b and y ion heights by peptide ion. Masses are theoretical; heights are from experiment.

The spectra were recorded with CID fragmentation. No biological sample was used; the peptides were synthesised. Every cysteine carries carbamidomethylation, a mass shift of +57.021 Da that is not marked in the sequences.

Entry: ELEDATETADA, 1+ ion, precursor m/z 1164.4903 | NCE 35
506.209 -> 217 <y5>; 558.241 -> 435 <b5>; 607.257 -> 544 <y6>; 659.288 -> 761 <b6>; 678.294 -> 217 <y7>
788.331 -> 3586 <b7>; 793.321 -> 435 <y8>; 889.379 -> 3479 <b8>; 922.364 -> 544 <y9>; 960.416 -> 7065 <b9>
1035.448 -> 761 <y10>; 1075.443 -> 10000 <b10>

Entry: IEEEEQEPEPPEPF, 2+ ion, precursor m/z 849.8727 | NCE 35
263.139 -> 500 <y2>; 372.177 -> 100 <b3>; 489.234 -> 100 <y4>; 501.219 -> 200 <b4>; 586.287 -> 6602 <y5>
630.262 -> 500 <b5>; 715.330 -> 200 <y6>; 758.320 -> 4099 <b6>; 812.383 -> 10000 <y7>; 887.363 -> 7300 <b7>
941.425 -> 5801 <y8>; 984.416 -> 200 <b8>; 1069.484 -> 600 <y9>; 1113.458 -> 6299 <b9>; 1198.526 -> 300 <y10>
1210.511 -> 100 <b10>; 1307.564 -> 100 <b11>; 1436.606 -> 2800 <b12>

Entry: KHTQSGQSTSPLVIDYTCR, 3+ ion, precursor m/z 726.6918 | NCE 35
266.161 -> 143 <b2>; 335.150 -> 428 <y2>; 357.647 -> 286 <y5^2>; 384.193 -> 286 <b7^2>; 414.189 -> 286 <y6^2>
427.709 -> 286 <b8^2>; 436.197 -> 1143 <y3>; 463.724 -> 428 <y7^2>; 478.233 -> 286 <b9^2>; 495.267 -> 714 <b4>
520.266 -> 286 <y8^2>; 521.749 -> 2285 <b10^2>; 568.792 -> 5142 <y9^2>; 570.276 -> 1285 <b11^2>; 582.299 -> 571 <b5>
599.261 -> 2285 <y4>; 612.308 -> 1428 <y10^2>; 626.818 -> 4143 <b12^2>; 639.321 -> 714 <b6>; 662.832 -> 2571 <y11^2>
676.352 -> 10000 <b13^2>; 706.348 -> 2000 <y12^2>; 714.288 -> 6714 <y5>; 732.894 -> 143 <b14^2>; 767.379 -> 428 <b7>
770.377 -> 428 <y13^2>; 790.407 -> 2285 <b15^2>; 798.888 -> 286 <y14^2>; 827.372 -> 5713 <y6>; 854.411 -> 857 <b8>
871.939 -> 1428 <b16^2>; 906.433 -> 286 <y16^2>; 922.463 -> 1143 <b17^2>; 926.440 -> 2428 <y7>; 955.459 -> 857 <b9>
956.957 -> 428 <y17^2>; 1002.478 -> 428 <b18^2>; 1025.487 -> 571 <y18^2>; 1039.524 -> 714 <y8>; 1042.491 -> 2000 <b10>
1136.577 -> 2285 <y9>; 1223.609 -> 428 <y10>; 1252.628 -> 143 <b12>

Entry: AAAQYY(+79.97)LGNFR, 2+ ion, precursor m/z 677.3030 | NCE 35
214.119 -> 300 <b3>; 322.187 -> 1200 <y2>; 342.177 -> 1000 <b4>; 436.230 -> 1400 <y3>; 493.252 -> 3601 <y4>
505.241 -> 1801 <b5>; 506.718 -> 400 <y7^2>; 570.747 -> 3899 <y8^2>; 606.336 -> 10000 <y5>; 641.784 -> 500 <y10^2>
748.270 -> 2200 <b6>; 849.365 -> 6699 <y6>; 861.354 -> 2000 <b7>; 918.376 -> 1000 <b8>; 1012.429 -> 9102 <y7>
1032.419 -> 800 <b9>; 1140.487 -> 200 <y8>; 1179.487 -> 800 <b10>; 1211.525 -> 300 <y9>

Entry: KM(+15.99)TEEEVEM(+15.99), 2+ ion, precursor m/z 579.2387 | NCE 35
166.053 -> 500 <y1>; 276.138 -> 300 <b2>; 295.096 -> 2900 <y2>; 377.185 -> 300 <b3>; 394.164 -> 1400 <y3>
432.194 -> 100 <b7^2>; 496.716 -> 500 <b8^2>; 506.228 -> 1100 <b4>; 523.207 -> 900 <y4>; 635.271 -> 1700 <b5>
652.249 -> 600 <y5>; 764.313 -> 2600 <b6>; 781.292 -> 300 <y6>; 863.382 -> 10000 <b7>; 882.340 -> 500 <y7>
992.424 -> 7798 <b8>

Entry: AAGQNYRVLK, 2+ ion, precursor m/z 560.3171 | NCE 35
200.103 -> 100 <b3>; 260.197 -> 1000 <y2>; 328.162 -> 400 <b4>; 339.719 -> 100 <y5^2>; 359.265 -> 700 <y3>
381.188 -> 600 <b7^2>; 396.740 -> 300 <y6^2>; 430.722 -> 1100 <b8^2>; 442.204 -> 500 <b5>; 460.769 -> 1100 <y7^2>
487.264 -> 1700 <b9^2>; 489.280 -> 10000 <y8^2>; 515.366 -> 2100 <y4>; 524.799 -> 4600 <y9^2>; 605.268 -> 300 <b6>
678.430 -> 1700 <y5>; 761.369 -> 1500 <b7>; 792.473 -> 3000 <y6>; 860.437 -> 2900 <b8>; 920.531 -> 400 <y7>
973.521 -> 7202 <b9>; 977.553 -> 1200 <y8>

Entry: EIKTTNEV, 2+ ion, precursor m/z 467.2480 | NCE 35
243.134 -> 435 <b2>; 247.129 -> 870 <y2>; 344.187 -> 435 <b6^2>; 361.172 -> 870 <y3>; 408.709 -> 10000 <b7^2>
563.267 -> 1305 <y5>; 687.367 -> 3044 <b6>; 691.362 -> 2174 <y6>; 816.410 -> 1740 <b7>

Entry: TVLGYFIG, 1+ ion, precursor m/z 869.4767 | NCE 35
336.192 -> 312 <y3>; 499.255 -> 625 <y4>; 534.292 -> 1875 <b5>; 556.277 -> 625 <y5>; 669.361 -> 3906 <y6>
681.361 -> 6562 <b6>; 794.445 -> 10000 <b7>

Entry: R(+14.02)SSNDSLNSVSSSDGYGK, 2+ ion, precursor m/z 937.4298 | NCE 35
345.188 -> 100 <b3>; 367.198 -> 1100 <y3>; 424.219 -> 7202 <y4>; 459.231 -> 200 <b4>; 488.228 -> 300 <b9^2>
539.246 -> 1600 <y5>; 550.746 -> 200 <y11^2>; 574.258 -> 9600 <b5>; 581.278 -> 400 <b11^2>; 607.288 -> 200 <y12^2>
624.794 -> 100 <b12^2>; 626.278 -> 1801 <y6>; 650.804 -> 200 <y13^2>; 661.290 -> 800 <b6>; 708.318 -> 100 <y14^2>
713.310 -> 2200 <y7>; 774.374 -> 2600 <b7>; 800.342 -> 7402 <y8>; 808.855 -> 300 <y16^2>; 852.371 -> 500 <y17^2>
864.377 -> 1200 <b17^2>; 888.417 -> 3601 <b8>; 899.411 -> 4099 <y9>; 975.449 -> 1200 <b9>; 986.443 -> 2000 <y10>
1074.517 -> 8901 <b10>; 1100.485 -> 2500 <y11>; 1161.549 -> 2000 <b11>; 1213.570 -> 300 <y12>; 1248.582 -> 1500 <b12>
1300.602 -> 9399 <y13>; 1335.614 -> 800 <b13>; 1415.629 -> 300 <y14>; 1450.641 -> 10000 <b14>; 1507.662 -> 1899 <b15>
1670.725 -> 2500 <b16>; 1703.735 -> 400 <y17>; 1727.747 -> 1000 <b17>

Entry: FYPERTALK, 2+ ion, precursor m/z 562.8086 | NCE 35
260.197 -> 300 <y2>; 311.139 -> 800 <b2>; 408.192 -> 10000 <b3>; 432.282 -> 100 <y4>; 489.274 -> 1500 <y8^2>
537.234 -> 100 <b4>; 588.383 -> 400 <y5>; 717.425 -> 200 <y6>; 814.478 -> 6802 <y7>; 865.420 -> 400 <b7>
978.504 -> 1000 <b8>

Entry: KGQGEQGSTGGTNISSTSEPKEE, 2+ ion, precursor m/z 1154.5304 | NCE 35
405.198 -> 400 <y3>; 500.246 -> 500 <b5>; 502.251 -> 7998 <y4>; 610.786 -> 200 <y11^2>; 628.305 -> 500 <b6>
631.293 -> 400 <y5>; 685.326 -> 400 <b7>; 718.325 -> 800 <y6>; 772.358 -> 700 <b8>; 819.373 -> 1300 <y7>
840.882 -> 100 <y17^2>; 873.406 -> 600 <b9>; 903.909 -> 200 <b19^2>; 906.405 -> 2100 <y8>; 930.428 -> 300 <b10>
952.435 -> 200 <b20^2>; 987.449 -> 600 <b11>; 993.437 -> 4600 <y9>; 1016.483 -> 500 <b21^2>; 1061.972 -> 300 <y21^2>
1081.004 -> 6001 <b22^2>; 1088.497 -> 700 <b12>; 1090.483 -> 3201 <y22^2>; 1106.521 -> 1100 <y10>; 1202.540 -> 1000 <b13>
1220.564 -> 1300 <y11>; 1315.624 -> 3601 <b14>; 1321.612 -> 600 <y12>; 1378.633 -> 1100 <y13>; 1402.656 -> 1200 <b15>
1435.655 -> 2100 <y14>; 1489.688 -> 700 <b16>; 1536.702 -> 1200 <y15>; 1590.735 -> 1400 <b17>; 1623.734 -> 500 <y16>
1677.767 -> 900 <b18>; 1680.756 -> 1700 <y17>; 1806.810 -> 10000 <b19>; 1808.814 -> 1300 <y18>; 1994.879 -> 600 <y20>

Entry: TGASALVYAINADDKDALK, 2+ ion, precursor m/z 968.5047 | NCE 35
331.234 -> 500 <y3>; 388.183 -> 200 <b5>; 446.261 -> 500 <y4>; 501.267 -> 800 <b6>; 574.356 -> 2100 <y5>
587.309 -> 300 <y11^2>; 600.335 -> 1100 <b7>; 668.841 -> 200 <y12^2>; 689.383 -> 1200 <y6>; 718.375 -> 600 <y13^2>
745.878 -> 1400 <b15^2>; 763.398 -> 800 <b8>; 774.917 -> 1000 <y14^2>; 803.391 -> 700 <b16^2>; 804.410 -> 1200 <y7>
810.436 -> 400 <y15^2>; 834.436 -> 1400 <b9>; 838.910 -> 600 <b17^2>; 853.952 -> 1000 <y16^2>; 875.447 -> 1500 <y8>
889.470 -> 600 <y17^2>; 895.452 -> 300 <b18^2>; 917.981 -> 200 <y18^2>; 947.520 -> 2000 <b10>; 989.490 -> 4700 <y9>
1061.563 -> 300 <b11>; 1102.574 -> 4299 <y10>; 1132.600 -> 700 <b12>; 1173.611 -> 5400 <y11>; 1247.627 -> 300 <b13>
1336.674 -> 10000 <y12>; 1362.654 -> 1100 <b14>; 1435.743 -> 3799 <y13>; 1548.827 -> 900 <y14>; 1605.776 -> 1200 <b16>
1619.864 -> 200 <y15>; 1676.813 -> 700 <b17>; 1789.897 -> 900 <b18>